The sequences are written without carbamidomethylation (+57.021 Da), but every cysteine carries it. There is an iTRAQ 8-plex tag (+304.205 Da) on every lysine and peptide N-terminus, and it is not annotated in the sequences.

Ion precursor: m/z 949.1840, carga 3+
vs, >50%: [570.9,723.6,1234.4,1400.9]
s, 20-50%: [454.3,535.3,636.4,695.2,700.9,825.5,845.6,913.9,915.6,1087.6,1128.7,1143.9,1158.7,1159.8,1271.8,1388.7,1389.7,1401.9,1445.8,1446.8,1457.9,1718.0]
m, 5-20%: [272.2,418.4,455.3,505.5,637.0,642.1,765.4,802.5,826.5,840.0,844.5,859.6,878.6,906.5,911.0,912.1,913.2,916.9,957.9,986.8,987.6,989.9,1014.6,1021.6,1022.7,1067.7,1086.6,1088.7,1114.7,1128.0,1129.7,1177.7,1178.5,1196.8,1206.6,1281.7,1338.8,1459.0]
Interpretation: LSPSLLATALEGPYPVEEICLP(ox)R [tentative] / LSPSLLATALEGPYP(ox)VEEICLPR [speculative]
Fragment matches (top candidate): 418.4 [b1]; 505.5 [b2]; 636.4 [b10++]; 695.2 [y11++]; 700.9 [b11++]; 723.6 [y12++]; 802.5 [b5]; 844.5 [y14++]; 859.6 [b14++]; 915.6 [b6]; 986.8 [b7]; 1086.6 [b18++]; 1087.6 [b8]; 1088.7 [b8 isotope]; 1128.7 [y9]; 1129.7 [y9 isotope]; 1158.7 [b9]; 1159.8 [b9 isotope]; 1271.8 [b10]; 1388.7 [y11]; 1389.7 [y11 isotope]; 1400.9 [b11]; 1401.9 [b11 isotope]; 1445.8 [y12]; 1446.8 [y12 isotope]; 1457.9 [b12]; 1459.0 [b12 isotope]; 1718.0 [b14]

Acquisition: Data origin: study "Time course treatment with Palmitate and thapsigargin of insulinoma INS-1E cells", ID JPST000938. Biological source: Rattus rattus. Sample details: material: INS-1E insulinoma cells; strain: INS-1E. The digest was prepared with trypsin. Setup: LTQ Orbitrap Velos, CID. Expect fragment mass errors of up to 0.5 m/z.